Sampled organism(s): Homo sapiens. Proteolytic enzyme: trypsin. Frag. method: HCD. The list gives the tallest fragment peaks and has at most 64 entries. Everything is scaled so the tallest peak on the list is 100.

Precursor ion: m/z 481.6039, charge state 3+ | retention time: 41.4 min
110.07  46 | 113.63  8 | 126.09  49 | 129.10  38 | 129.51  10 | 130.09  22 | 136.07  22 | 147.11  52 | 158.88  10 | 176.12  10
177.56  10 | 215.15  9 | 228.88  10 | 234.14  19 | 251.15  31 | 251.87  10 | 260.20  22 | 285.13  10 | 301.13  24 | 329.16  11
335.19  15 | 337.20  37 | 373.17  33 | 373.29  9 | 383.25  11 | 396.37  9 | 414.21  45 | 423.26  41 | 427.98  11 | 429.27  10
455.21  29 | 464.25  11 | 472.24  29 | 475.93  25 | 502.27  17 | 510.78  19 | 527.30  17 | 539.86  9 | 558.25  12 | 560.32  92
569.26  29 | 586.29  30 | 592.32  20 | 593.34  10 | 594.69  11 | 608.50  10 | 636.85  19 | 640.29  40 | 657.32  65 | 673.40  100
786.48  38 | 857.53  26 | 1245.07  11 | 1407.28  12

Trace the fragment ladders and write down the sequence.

A precursor at m/z 481.6039 with charge 3+ means a neutral mass of 1441.790 Da.

The y ladder begins at 19.018 (water plus a proton) and is read from the C-terminus:
y1 147.11: +128.09 = K
y2 260.20: +113.09 = L/I
y3 423.26: +163.06 = Y
y4 560.32: +137.06 = H
y5 673.40: +113.08 = L/I
y6 786.48: +113.08 = L/I
y7 857.53: +71.05 = A
MH+ - last y ion: 585.27 = an unread stretch

b fragments, read from the N-terminus, starting with one proton (1.007):
b 373.17: +372.16 = possibly W + W
b 472.24: +99.07 = V
b 586.29: +114.05 = N
b 657.32: +71.03 = A

Together the steps give <gap 372.16>VNALLHYLK, with each open stretch written as its mass. L = Leu or Ile.

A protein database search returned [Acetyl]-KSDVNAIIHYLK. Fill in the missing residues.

- [Acetyl]-KSD: calculated 372.164, observed 372.16
Total: 1441.793 Da calculated, 1441.790 Da from the precursor.

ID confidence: firm
Peak identities:
mz,ion
110.07,imm(H)
129.10,y1-H2O+
130.09,y1-NH3+
136.07,imm(Y)
147.11,y1+
251.15,internal IH
260.20,y2+
285.13,b5-NH3++
301.13,internal HY
329.16,b6++
337.20,y5++
373.17,b3+
414.21,internal IHY
423.26,y3+
429.27,y7++
455.21,b4-NH3+
472.24,b4+
475.93,p-NH3+++
502.27,b9-NH3++
510.78,b9++
527.30,y9-NH3++
560.32,y4+
569.26,b5-NH3+
586.29,b5+
592.32,b10++
593.34,y10++
636.85,y11++
640.29,b6-NH3+
657.32,b6+
673.40,y5+
786.48,y6+
857.53,y7+